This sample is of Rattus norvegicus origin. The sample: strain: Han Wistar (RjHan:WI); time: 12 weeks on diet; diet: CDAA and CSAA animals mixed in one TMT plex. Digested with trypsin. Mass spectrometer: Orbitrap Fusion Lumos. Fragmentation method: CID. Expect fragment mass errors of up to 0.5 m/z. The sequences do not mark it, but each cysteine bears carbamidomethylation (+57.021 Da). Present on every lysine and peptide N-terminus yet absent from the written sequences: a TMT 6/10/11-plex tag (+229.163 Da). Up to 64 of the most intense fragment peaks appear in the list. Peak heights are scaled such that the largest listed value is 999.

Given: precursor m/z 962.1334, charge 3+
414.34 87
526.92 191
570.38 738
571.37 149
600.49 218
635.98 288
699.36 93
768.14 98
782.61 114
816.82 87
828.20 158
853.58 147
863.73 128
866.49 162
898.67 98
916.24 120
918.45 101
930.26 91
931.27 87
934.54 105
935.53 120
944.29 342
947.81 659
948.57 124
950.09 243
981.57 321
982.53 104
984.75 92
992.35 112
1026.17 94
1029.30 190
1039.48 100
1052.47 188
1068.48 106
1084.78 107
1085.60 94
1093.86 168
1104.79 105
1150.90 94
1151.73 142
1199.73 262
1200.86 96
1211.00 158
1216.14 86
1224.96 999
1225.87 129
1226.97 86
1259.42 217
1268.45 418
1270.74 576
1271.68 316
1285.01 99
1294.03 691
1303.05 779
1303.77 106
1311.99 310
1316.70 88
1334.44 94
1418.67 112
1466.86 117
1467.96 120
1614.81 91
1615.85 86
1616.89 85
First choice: LAGVPDAQAM[Oxidation]APVADQLYEDFSSPF
Est. probability: 99%
Modified residues: oxidation on M10
Elemental formula: C127[13C]4H195N28[15N]O42S
Monoisotopic mass: 2883.3840 Da
Precursor mass error: -1.9 ppm
Matched intensity: 52%
Backbone bonds with an ion: 15 of 24
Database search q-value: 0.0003
Taxon: Rattus norvegicus
Marked peaks:
mz,ion
414.34,b2
570.38,b4
571.37,b4 isotope
699.36,y6
782.61,b6
828.20,y7
853.58,b7
947.81,b17^2
981.57,b8
982.53,b8 isotope
1029.30,b18^2
1052.47,b9
1084.78,b19-18^2
1093.86,b19^2
1199.73,b10
1200.86,b10 isotope
1224.96,b21^2
1268.45,b22^2
1270.74,b11
1271.68,b11 isotope
1311.99,b23^2
1418.67,y12
1466.86,b13
1467.96,b13 isotope
1614.81,y14
1615.85,y14 isotope